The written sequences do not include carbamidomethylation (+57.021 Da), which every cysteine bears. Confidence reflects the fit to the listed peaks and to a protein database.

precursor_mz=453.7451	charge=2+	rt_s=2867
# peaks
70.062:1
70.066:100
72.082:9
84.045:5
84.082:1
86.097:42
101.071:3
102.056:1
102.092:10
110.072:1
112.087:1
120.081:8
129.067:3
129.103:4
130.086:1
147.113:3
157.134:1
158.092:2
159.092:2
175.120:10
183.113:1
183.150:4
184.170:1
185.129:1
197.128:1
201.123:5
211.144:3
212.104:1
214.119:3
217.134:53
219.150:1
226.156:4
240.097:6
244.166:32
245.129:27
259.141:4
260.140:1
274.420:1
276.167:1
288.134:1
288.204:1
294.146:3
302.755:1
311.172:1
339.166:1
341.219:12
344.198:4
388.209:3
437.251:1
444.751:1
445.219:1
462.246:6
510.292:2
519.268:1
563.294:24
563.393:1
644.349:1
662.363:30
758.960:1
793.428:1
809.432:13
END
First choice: PFVTWTR [0.99]
Formula: C44H63N11O10
Share of listed intensity explained: 65%
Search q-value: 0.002
Taxon: Drosophila melanogaster
Measured neutral mass: 905.476 Da
Assigned peaks: 175.120 [y1]; 276.167 [y2]; 462.246 [y3]; 563.294 [y4]; 662.363 [y5]; 809.432 [y6]; 245.129 [b2]; 344.198 [b3]; 158.092 [y1-NH3]; 259.141 [y2-NH3]; 445.219 [y3-NH3]; 644.349 [y5-H2O]; 217.134 [a2]; 183.113 [VT-H2O internal]; 201.123 [VT internal]; 260.140 [TW-CO internal]; 288.134 [TW internal]; 70.066 [Imm-P]; 72.082 [Imm-V]; 112.087 [Imm-R-NH3]; 120.081 [Imm-F]; 159.092 [Imm-W]

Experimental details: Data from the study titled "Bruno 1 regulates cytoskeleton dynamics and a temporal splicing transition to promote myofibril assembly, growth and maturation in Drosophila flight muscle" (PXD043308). The sample derives from Drosophila melanogaster. Recorded for this sample: material: flight muscle. Cleavage enzyme: trypsin. Instrument used: Q Exactive HF. Fragmentation used: HCD.